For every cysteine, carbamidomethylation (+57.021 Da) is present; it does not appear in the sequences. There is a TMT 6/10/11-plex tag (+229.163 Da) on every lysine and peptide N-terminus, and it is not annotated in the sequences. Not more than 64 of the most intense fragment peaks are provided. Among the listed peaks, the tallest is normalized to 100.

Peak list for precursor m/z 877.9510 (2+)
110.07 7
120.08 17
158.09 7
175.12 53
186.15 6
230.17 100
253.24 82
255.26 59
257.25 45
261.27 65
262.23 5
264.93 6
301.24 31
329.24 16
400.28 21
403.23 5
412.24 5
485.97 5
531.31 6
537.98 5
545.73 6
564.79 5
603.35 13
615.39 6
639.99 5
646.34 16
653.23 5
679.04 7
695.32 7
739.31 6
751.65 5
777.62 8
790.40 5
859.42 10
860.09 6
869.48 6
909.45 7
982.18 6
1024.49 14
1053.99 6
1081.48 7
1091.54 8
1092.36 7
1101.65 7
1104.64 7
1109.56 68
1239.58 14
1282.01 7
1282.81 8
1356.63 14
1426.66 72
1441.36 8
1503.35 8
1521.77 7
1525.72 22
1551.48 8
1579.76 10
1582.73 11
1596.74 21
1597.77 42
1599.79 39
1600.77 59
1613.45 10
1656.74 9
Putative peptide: VAMDSGSFQSLLDR (99%)
PTMs: only the fixed ones
Matched intensity: 41%
Source protein: DUF4476 domain-containing protein (MGAL_10B066560, A0A8B6H7A5)
Location: 4-17
Taxon: Mytilus galloprovincialis
Marked peaks: 230.17: intact tag; 1426.66: y13+; 1109.56: y10+; 175.12: y1+; 301.24: a1+; 400.28: b2+; 120.08: immonium F; 329.24: b1+; 646.34: b4+; 1239.58: b10+; 1024.49: b8+; 603.35: y5+; 859.42: b7-H2O+; 1091.54: y10-H2O+; 158.09: y1-NH3+; 531.31: b3+; 790.40: b6+; 403.23: y3+

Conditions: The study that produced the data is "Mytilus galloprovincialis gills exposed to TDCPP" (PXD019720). The sample analysed here came from Mytilus galloprovincialis. Sample conditions: run type: fraction series; material: gills; mixed conditions: control, solvent control (acetone) and TDCPP 10 µg/L at 7 and 28 days; extract: high pH reversed-phase peptide fraction; fraction: fraction 5. Digestion was done with trypsin. Instrument = LTQ Orbitrap Elite.